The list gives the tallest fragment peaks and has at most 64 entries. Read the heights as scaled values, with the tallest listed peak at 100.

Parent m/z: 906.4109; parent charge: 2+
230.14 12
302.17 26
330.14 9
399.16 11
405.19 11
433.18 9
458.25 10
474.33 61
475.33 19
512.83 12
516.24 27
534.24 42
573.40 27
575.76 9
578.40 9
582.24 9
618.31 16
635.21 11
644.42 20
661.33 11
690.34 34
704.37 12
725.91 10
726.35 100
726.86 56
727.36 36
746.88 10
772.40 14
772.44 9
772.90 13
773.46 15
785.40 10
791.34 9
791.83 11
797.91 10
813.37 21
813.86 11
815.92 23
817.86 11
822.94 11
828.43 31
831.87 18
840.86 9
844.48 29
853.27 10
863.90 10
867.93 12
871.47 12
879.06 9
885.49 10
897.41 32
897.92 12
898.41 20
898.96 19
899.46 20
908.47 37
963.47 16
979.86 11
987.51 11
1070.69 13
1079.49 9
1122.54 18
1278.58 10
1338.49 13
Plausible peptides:
1) SVDMTC(cam)GGC(cam)AEAVSRVL: 90%
PTMs: carbamidomethylation on C6 and carbamidomethylation on C9
Error: +3.3 ppm
Backbone bonds with an ion: 9 of 16
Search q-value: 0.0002
Source protein: Copper transport protein ATOX1 (ATOX1, O00244)
Ion assignments: 474.33 [y4] | 534.24 [b5] | 690.34 [y13 2+] | 897.41 [parent-H2O 2+] | 844.48 [y8] | 516.24 [b5-H2O] | 573.40 [y5] | 302.17 [b3] | 813.37 [y15 2+] | 644.42 [y6] | 475.33 [y4 isotope] | 773.46 [y7] | 1338.49 [b13] | 405.19 [a4] | 987.51 [y9-NH3] | 1278.58 [y12] | 433.18 [b4]

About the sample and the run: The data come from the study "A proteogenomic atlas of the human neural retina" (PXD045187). The biological material was derived from Homo sapiens. Sample conditions: material: neural retina; clinical group: healthy (no visual impairment). Digestion protease: chymotrypsin. Data were collected on timsTOF Pro 2. Low-resolution MS/MS; allow 0.5 m/z on fragment masses.